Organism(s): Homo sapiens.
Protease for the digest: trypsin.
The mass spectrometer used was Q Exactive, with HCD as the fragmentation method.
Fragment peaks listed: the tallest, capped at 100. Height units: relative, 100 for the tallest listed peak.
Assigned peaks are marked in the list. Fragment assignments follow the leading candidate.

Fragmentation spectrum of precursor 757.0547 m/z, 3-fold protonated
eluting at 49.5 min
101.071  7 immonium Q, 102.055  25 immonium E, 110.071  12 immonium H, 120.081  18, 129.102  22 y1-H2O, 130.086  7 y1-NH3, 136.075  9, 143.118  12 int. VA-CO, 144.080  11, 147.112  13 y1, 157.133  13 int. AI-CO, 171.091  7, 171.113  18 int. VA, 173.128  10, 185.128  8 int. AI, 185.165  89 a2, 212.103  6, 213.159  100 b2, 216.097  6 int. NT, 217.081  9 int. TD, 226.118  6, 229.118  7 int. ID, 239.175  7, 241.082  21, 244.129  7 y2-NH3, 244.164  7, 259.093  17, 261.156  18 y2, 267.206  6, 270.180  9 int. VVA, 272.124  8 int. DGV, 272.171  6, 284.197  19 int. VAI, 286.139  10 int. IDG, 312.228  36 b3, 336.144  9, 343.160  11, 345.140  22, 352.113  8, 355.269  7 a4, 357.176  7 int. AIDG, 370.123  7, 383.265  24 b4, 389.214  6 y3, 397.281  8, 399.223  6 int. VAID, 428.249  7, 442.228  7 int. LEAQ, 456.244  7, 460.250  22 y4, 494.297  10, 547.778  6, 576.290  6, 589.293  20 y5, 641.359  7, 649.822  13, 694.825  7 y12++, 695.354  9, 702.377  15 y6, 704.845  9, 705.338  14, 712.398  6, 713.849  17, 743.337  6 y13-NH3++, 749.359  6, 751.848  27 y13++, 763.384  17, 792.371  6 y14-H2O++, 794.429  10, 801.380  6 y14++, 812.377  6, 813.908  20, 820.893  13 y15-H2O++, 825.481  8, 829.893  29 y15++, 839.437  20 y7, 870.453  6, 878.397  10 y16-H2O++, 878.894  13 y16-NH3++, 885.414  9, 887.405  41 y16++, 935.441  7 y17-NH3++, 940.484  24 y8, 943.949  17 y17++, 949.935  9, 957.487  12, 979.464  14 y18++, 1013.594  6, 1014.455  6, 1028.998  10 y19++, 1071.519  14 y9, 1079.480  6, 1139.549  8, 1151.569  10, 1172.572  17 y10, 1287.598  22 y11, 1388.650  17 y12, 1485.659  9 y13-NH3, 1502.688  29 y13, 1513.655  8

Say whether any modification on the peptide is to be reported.
None to report.

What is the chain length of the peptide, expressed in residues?
21 amino acid residues.

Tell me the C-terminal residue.
K, that is, lysine.

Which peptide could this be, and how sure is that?
LVVAIDGVNTDTMTHLEAQNK
Match confidence: confident, 99%